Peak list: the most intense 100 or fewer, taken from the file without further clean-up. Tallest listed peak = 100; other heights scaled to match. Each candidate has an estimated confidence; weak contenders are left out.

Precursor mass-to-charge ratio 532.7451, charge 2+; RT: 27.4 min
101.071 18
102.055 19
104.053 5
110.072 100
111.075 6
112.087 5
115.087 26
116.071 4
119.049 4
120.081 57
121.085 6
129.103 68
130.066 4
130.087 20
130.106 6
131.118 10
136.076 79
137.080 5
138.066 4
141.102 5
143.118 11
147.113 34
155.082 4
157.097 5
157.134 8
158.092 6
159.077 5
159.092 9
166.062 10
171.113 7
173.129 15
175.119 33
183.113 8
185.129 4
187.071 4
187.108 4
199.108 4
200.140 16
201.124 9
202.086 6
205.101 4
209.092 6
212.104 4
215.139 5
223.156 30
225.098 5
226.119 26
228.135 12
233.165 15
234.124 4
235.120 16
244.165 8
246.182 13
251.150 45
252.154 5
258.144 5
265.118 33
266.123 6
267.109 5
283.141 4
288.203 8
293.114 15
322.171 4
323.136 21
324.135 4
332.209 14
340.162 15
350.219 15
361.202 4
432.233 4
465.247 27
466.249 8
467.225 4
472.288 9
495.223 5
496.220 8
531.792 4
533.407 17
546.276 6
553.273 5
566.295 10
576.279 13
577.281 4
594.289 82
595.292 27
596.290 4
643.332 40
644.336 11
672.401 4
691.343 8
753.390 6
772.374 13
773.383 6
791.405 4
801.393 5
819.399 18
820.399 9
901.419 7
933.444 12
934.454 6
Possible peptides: {"YEEPNAWR": "99%"}
Modified residues: none
Error: +3.1 ppm
Matched intensity: 22%
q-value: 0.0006
Taxon: Homo sapiens
Neutral mass: 1063.476 Da
Order not fixed by the main ion series: none
Annotation: 102.055 -> E immonium, 112.087 -> R-17 immonium, 136.076 -> Y immonium, 137.080 -> Y immonium isotope, 158.092 -> y1-17, 159.092 -> W immonium, 175.119 -> y1, 265.118 -> a2, 266.123 -> a2 isotope, 293.114 -> b2, 322.171 -> y5^2, 361.202 -> y2, 432.233 -> y3, 546.276 -> y4, 643.332 -> y5, 644.336 -> y5 isotope, 772.374 -> y6, 773.383 -> y6 isotope, 901.419 -> y7

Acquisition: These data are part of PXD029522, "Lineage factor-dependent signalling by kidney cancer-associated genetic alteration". In terms of species, the sample is from Homo sapiens. Experimental condition: material: cells; health: clear cell renal cell carcinoma; treatment: anti-PAX8 pull-down. Cleaved with trypsin. The instrument was Q Exactive, and the fragmentation method was HCD.